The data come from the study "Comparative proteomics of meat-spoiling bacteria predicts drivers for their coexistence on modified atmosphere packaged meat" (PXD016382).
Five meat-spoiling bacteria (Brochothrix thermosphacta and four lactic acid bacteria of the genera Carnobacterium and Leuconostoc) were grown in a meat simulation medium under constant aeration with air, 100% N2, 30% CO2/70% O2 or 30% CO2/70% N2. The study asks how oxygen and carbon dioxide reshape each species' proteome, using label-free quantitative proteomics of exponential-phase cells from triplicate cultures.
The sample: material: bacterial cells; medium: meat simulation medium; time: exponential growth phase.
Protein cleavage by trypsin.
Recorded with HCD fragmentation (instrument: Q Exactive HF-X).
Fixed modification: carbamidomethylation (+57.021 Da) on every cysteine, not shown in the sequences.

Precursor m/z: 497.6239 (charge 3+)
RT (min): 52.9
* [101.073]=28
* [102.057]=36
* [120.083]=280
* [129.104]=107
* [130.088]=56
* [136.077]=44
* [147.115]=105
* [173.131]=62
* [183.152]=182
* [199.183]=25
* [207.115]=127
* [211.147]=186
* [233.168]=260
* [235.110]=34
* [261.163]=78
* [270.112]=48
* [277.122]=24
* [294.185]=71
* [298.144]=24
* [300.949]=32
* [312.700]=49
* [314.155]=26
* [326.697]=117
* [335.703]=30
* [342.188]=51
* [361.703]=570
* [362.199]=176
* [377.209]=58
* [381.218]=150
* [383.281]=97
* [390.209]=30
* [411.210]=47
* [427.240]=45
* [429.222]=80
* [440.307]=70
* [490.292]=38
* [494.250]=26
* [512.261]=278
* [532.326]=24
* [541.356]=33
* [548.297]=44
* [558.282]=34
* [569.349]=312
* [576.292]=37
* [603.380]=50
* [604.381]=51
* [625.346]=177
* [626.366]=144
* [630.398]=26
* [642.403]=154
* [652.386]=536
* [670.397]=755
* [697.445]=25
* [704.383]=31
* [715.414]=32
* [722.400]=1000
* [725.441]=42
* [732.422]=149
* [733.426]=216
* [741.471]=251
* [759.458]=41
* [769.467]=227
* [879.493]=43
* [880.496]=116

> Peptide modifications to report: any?
No modifications to list.

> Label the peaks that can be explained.
- 147.115: y1
- 294.185: y2
- 381.218: y3
- 512.261: y4
- 625.346: y5
- 722.400: y6
- 361.703: y6²⁺
- 383.281: b3
- 440.307: b4
- 569.349: b5
- 670.397: b6
- 335.703: b6²⁺
- 769.467: b7
- 129.104: y1-H2O
- 130.088: y1-NH3
- 494.250: y4-H2O
- 704.383: y6-H2O
- 652.386: b6-H2O
- 326.697: b6-H2O²⁺
- 541.356: a5
- 642.403: a6
- 741.471: a7
- 183.152: internal PL-CO
- 207.115: internal SF-CO
- 211.147: internal PL
- 235.110: internal SF
- 342.188: internal PLM
- 429.222: internal PLMS
- 576.292: internal PLMSF
- 102.057: imm(E)
- 120.083: imm(F)

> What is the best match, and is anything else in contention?
RILGETVPLMSFK [high, 99%]
Probably mixed in: LFEILTEK (2+), giving b2 261.163, y3 377.209, b3 390.209, y4 490.292, y5 603.380, y6 732.422, y7 879.493